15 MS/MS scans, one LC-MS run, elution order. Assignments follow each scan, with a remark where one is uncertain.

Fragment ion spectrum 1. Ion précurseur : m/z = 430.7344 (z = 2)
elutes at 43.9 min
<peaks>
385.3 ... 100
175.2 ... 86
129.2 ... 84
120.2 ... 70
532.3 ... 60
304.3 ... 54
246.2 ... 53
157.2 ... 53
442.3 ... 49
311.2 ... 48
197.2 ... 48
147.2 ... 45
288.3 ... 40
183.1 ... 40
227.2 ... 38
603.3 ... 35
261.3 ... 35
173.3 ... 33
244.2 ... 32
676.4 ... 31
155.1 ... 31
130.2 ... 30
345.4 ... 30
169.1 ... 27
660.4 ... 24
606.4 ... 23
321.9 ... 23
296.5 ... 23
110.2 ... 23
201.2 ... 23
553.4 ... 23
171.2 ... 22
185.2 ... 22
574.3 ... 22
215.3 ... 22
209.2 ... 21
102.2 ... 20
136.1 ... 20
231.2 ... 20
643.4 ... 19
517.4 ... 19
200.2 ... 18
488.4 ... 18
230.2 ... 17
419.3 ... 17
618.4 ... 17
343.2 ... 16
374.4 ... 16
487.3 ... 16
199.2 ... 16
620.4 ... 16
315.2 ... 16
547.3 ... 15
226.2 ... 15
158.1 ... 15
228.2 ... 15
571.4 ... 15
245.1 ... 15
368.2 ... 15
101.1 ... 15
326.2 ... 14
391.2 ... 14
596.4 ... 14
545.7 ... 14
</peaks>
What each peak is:
mz,ion
175.2,y1
288.3,y2
385.3,y3
532.3,y4
660.4,y5
201.2,b2
643.4,y5-NH3
183.1,b2-H2O
311.2,b3-H2O
173.3,a2
120.2,F immonium
Proposed peptide: EAQFPLR
Estimated confidence: probable
Formula: C39H61N11O11
Matched intensity: 29%

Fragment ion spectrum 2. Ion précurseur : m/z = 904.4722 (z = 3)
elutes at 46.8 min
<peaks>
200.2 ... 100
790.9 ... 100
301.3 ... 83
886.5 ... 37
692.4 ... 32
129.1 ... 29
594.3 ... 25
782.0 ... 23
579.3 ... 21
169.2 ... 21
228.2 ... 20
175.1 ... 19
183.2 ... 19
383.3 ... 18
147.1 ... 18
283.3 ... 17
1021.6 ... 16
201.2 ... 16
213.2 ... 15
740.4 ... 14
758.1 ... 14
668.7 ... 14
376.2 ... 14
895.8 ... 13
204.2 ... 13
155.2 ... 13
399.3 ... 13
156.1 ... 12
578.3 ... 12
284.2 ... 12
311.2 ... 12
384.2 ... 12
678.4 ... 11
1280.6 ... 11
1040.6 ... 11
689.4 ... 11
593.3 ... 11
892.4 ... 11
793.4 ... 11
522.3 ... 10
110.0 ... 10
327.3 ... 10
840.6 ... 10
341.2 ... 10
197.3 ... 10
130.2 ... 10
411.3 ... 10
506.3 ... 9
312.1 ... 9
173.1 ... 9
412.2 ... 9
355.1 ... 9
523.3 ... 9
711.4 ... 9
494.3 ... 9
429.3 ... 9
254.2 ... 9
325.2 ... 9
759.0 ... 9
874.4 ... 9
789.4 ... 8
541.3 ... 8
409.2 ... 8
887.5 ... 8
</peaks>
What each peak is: no assignments
Proposed peptide: none found

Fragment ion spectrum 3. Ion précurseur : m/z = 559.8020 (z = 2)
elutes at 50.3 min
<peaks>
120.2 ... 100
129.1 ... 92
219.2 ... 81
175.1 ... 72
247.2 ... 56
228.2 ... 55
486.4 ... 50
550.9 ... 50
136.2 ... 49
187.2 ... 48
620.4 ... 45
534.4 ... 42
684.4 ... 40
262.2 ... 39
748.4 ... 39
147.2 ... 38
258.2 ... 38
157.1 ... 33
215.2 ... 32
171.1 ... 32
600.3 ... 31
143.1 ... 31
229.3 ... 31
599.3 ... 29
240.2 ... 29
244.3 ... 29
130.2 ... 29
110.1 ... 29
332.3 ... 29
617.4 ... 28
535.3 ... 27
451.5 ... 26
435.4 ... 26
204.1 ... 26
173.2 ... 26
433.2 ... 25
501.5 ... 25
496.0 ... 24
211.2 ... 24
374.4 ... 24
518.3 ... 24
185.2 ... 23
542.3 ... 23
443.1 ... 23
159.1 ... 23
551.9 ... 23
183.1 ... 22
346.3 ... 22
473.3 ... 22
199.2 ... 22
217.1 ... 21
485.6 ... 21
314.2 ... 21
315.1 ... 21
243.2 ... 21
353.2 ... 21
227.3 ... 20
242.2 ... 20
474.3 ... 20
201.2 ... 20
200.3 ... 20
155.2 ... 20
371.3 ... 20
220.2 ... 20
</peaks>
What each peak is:
mz,ion
175.1,y1
435.4,y3
620.4,y5
748.4,y6
157.1,b2
258.2,b3
371.3,b4
684.4,b7
240.2,b3-H2O
353.2,b4-H2O
129.1,a2
550.9,parent-H2O++
Proposed peptide: GVTLQNALM(ox)R
Estimated confidence: favoured

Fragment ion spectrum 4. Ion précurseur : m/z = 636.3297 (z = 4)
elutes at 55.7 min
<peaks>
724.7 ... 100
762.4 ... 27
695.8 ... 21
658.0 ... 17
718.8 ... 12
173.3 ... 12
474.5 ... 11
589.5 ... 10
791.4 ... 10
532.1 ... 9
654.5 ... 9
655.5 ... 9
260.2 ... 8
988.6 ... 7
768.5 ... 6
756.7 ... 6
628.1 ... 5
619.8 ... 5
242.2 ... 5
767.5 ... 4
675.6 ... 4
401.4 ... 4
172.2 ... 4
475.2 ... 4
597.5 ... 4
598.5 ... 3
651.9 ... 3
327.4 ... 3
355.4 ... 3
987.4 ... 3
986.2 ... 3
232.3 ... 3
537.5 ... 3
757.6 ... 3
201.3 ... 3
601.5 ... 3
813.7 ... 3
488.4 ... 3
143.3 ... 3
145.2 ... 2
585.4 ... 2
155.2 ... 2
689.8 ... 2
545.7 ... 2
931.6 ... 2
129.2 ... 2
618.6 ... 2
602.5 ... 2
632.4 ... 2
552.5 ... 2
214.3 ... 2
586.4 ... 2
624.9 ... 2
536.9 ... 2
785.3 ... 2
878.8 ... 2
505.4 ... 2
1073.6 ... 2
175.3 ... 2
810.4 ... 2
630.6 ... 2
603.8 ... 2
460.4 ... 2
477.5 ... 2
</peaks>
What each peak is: no assignments
Proposed peptide: unassigned

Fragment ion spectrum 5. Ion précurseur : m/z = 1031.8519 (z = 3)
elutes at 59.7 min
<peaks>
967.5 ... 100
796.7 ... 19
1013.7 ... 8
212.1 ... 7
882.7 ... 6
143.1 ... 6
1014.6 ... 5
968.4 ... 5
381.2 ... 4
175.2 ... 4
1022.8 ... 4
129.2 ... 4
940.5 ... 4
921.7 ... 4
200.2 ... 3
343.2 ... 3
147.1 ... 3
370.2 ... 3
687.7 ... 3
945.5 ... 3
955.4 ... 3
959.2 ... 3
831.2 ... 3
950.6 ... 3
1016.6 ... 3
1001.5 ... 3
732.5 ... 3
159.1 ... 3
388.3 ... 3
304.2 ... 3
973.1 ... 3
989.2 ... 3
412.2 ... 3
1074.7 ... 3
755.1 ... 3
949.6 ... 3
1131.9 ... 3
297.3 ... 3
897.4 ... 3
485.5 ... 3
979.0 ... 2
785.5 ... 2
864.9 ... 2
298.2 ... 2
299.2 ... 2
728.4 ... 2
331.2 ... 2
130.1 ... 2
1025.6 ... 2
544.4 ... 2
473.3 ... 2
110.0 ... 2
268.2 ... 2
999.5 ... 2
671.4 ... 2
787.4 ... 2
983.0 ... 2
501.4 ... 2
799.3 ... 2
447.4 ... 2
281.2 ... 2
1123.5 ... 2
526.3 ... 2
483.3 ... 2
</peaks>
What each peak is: no assignments
Proposed peptide: none found

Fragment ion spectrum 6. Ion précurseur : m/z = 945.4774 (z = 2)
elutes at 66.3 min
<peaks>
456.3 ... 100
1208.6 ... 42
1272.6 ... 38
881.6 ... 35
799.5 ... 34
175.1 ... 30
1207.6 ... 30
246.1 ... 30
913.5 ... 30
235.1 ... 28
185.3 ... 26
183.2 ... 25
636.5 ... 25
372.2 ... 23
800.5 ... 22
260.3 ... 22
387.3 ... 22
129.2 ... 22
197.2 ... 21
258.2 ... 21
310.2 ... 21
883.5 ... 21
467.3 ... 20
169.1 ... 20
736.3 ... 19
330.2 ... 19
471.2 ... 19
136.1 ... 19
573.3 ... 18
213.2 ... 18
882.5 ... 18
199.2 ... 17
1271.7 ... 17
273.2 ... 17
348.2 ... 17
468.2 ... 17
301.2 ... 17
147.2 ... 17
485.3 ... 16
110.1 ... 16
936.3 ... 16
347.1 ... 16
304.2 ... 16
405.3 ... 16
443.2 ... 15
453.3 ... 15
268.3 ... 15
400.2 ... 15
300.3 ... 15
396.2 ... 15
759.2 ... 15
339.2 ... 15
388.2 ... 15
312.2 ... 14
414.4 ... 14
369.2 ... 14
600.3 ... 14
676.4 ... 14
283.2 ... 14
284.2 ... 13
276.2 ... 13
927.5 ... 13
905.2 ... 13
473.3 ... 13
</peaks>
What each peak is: no assignments
Proposed peptide: unknown

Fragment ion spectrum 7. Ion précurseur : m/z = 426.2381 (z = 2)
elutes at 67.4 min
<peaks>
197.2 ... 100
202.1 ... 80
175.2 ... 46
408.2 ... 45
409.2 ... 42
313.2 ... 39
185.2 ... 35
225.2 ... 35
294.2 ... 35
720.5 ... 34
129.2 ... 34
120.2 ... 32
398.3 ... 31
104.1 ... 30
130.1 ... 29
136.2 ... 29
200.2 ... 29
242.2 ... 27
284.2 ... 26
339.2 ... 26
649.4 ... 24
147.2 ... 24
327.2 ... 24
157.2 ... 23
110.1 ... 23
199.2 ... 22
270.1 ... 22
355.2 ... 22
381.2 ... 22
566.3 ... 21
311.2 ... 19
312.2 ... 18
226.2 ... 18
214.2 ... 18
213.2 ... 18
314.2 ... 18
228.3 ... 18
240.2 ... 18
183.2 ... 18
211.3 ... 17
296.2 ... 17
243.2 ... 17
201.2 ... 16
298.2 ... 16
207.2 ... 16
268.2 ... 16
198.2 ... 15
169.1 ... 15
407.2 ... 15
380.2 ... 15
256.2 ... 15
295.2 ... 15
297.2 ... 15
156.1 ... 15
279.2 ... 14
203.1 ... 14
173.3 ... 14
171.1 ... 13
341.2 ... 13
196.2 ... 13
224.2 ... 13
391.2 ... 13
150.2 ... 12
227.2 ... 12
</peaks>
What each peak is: no assignments
Proposed peptide: not identified

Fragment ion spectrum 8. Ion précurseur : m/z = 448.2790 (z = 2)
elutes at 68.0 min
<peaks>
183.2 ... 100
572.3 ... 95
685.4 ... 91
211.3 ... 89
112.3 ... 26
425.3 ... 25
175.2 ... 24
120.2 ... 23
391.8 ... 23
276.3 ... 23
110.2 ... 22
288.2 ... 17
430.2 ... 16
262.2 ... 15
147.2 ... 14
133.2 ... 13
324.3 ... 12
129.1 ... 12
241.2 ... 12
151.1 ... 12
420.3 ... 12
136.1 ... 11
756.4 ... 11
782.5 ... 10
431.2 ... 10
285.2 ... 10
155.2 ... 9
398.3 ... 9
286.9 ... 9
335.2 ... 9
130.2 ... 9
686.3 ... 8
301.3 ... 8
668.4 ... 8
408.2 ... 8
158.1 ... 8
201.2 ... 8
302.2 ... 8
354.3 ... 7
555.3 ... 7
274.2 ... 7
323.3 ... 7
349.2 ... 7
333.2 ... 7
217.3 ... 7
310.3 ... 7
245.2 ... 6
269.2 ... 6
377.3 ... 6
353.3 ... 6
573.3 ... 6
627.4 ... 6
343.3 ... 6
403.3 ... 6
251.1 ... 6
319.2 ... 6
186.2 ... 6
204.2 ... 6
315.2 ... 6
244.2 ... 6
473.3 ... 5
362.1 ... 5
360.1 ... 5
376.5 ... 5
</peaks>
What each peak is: no assignments
Proposed peptide: not identified

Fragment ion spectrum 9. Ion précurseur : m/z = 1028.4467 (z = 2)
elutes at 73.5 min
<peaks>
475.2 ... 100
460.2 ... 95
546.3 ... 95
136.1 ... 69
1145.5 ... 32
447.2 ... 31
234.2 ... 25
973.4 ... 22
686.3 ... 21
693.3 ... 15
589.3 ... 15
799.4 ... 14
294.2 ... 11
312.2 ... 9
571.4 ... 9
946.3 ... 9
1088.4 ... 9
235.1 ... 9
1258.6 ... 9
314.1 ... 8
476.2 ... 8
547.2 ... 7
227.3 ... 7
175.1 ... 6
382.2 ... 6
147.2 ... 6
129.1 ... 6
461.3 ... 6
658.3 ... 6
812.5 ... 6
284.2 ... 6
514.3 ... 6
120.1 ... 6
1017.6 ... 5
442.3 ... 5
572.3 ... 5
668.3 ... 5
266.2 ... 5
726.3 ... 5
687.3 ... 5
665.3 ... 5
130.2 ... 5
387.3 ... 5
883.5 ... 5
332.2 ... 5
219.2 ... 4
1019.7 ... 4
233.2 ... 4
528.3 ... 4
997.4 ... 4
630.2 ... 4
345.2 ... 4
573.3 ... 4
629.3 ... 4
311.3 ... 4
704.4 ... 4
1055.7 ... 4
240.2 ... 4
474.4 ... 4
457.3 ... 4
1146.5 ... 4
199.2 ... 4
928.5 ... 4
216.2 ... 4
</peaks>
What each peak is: no assignments
Proposed peptide: unidentified

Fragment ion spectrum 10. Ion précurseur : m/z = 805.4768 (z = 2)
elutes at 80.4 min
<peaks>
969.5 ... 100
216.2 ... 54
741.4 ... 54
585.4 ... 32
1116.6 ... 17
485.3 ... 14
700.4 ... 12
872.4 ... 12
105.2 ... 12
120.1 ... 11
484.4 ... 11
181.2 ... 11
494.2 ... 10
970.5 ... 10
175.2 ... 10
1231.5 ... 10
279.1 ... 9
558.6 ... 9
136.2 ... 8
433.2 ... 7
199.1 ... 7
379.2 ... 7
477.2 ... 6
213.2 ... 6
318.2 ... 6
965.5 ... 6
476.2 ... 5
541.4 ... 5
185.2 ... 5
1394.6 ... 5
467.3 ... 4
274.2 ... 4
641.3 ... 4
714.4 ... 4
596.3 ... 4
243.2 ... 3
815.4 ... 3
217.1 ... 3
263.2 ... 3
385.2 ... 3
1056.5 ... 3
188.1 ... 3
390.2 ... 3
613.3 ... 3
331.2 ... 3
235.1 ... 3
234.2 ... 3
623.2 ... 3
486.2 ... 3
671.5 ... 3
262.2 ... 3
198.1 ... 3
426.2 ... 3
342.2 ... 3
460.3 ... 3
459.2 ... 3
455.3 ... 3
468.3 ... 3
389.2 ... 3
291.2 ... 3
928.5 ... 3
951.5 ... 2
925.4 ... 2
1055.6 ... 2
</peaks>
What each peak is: no assignments
Proposed peptide: no peptide assigned

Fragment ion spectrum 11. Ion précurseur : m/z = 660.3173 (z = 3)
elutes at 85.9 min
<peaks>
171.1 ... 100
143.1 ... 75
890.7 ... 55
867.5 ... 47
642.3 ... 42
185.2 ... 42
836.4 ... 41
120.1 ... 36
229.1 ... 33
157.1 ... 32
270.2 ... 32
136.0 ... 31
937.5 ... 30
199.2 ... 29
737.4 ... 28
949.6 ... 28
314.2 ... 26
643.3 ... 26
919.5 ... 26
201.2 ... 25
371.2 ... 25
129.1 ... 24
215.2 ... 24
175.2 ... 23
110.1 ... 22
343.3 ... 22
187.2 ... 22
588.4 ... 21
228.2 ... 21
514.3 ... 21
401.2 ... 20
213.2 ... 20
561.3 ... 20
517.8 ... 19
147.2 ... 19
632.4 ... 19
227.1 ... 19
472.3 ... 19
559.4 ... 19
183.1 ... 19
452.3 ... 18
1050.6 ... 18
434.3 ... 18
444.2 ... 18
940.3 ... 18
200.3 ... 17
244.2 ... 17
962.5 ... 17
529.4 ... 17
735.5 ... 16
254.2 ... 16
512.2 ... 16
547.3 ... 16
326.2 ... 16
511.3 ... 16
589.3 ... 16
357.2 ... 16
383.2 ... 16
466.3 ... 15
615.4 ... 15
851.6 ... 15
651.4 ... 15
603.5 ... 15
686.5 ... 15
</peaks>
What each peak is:
mz,ion
175.2,y1
836.4,y7
890.7,y17++
199.2,b2
314.2,b3
401.2,b4
867.5,b17++
157.1,y1-H2O
228.2,y2-H2O
229.1,y2-NH3
383.2,b4-H2O
171.1,a2
737.4,b15++ or y14-H2O++
120.1,F immonium
Proposed peptide: TPDSSDAPLSGDSKDFLAR
Estimated confidence: outside chance

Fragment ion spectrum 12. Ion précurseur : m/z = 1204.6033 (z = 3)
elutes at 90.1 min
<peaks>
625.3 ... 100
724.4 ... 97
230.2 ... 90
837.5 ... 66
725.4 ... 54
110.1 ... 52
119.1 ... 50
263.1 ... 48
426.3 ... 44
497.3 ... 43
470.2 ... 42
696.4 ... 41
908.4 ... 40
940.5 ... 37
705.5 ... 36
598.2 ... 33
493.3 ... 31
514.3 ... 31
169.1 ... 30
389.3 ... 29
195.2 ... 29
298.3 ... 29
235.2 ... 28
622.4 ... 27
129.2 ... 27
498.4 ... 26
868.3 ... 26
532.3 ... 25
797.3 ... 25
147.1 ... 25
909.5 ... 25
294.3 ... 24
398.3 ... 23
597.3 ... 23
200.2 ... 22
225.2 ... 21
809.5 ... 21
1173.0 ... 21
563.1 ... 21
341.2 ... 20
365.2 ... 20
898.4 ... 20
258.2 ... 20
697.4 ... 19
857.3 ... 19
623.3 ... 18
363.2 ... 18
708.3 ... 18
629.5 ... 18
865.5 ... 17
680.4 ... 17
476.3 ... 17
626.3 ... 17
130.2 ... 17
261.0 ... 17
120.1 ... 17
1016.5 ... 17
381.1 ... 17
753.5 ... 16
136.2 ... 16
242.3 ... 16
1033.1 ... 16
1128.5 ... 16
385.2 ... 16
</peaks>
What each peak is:
mz,ion
147.1,y1
294.3,y2
365.2,y3
493.3,y4
622.4,y5
625.3,y11++
230.2,b2
398.3,b4
129.2,y1-H2O
381.1,b4-NH3
476.3,y4-NH3 or b10-H2O++
1128.5,y21++ or y32+++
110.1,H immonium
Proposed peptide: TQPAEGDKAAQLFIQITAHSPASQNSANIEQAFK
Estimated confidence: favoured

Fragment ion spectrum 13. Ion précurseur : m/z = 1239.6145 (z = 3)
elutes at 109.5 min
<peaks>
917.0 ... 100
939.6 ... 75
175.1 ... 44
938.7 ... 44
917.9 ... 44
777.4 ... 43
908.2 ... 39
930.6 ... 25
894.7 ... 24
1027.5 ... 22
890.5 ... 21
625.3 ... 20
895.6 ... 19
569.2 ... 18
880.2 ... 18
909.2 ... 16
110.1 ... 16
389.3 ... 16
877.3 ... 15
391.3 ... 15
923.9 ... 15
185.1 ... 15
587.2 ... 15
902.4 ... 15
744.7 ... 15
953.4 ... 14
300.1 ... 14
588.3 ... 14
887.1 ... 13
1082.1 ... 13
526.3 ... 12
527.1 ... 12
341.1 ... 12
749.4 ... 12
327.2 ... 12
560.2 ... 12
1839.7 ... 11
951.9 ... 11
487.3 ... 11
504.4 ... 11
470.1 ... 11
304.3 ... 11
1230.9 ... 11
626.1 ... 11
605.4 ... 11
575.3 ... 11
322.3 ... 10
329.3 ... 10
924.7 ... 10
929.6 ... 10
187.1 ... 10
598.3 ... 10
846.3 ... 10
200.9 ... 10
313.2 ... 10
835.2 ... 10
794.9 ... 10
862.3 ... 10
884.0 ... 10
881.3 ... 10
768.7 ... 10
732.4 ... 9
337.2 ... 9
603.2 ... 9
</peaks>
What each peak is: no assignments
Proposed peptide: unidentified

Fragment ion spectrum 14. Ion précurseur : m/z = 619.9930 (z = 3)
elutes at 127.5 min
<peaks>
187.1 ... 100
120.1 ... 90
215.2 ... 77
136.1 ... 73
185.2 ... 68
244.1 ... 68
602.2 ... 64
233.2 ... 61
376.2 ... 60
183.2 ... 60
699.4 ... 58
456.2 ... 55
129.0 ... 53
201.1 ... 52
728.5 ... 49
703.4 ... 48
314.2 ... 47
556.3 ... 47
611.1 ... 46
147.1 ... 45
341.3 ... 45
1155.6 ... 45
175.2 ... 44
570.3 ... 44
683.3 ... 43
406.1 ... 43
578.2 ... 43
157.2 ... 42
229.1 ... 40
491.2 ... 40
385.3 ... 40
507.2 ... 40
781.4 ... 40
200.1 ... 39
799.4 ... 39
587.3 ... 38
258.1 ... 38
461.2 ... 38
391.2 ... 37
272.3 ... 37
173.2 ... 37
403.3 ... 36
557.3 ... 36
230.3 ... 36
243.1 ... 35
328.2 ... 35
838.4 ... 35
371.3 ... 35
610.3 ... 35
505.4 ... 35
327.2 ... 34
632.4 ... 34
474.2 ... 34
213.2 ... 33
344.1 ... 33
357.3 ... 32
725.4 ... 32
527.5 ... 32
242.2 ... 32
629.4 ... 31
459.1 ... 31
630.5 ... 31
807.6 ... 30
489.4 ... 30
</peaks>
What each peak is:
mz,ion
147.1,y1
244.1,y2
357.3,y3
456.2,y4
570.3,y5
699.4,y6
1155.6,y10
578.2,y10++
328.2,b3
703.4,b6
187.1,a2
120.1,F immonium
Proposed peptide: DVLFDIPDMLENVLPK
Estimated confidence: secure
Formula: C85H136N18O26S
Matched intensity: 23%

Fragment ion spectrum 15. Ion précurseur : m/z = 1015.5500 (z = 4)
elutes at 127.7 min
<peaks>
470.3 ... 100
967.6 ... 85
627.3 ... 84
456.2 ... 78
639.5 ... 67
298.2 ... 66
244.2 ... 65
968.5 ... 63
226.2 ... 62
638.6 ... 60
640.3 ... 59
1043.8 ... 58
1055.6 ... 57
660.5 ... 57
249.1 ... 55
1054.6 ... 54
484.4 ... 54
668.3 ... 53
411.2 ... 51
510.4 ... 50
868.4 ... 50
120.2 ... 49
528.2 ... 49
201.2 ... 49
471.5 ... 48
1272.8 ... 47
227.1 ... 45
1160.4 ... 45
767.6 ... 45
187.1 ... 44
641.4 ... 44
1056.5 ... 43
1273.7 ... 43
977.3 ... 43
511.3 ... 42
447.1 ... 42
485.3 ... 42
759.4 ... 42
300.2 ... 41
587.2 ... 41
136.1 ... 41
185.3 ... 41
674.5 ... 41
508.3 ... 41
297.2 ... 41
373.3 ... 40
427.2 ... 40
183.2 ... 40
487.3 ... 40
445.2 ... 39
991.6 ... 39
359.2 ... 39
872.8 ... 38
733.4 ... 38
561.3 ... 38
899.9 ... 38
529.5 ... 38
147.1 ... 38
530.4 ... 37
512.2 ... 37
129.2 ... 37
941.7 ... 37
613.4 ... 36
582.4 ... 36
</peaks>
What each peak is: no assignments
Proposed peptide: no reliable match

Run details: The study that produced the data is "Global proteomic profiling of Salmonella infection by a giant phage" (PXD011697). Taxonomy: Salmonella phage SPN3US. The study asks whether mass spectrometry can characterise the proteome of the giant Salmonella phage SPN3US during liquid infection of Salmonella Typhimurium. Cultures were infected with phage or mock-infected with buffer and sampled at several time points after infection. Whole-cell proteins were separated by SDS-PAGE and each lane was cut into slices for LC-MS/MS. Sample details: material: cells; medium: M9CA medium with glucose. Proteins were cut into peptides with trypsin. Note that the instrument was Orbitrap Fusion Lumos. The fragment scans are low resolution (about ±0.5 m/z).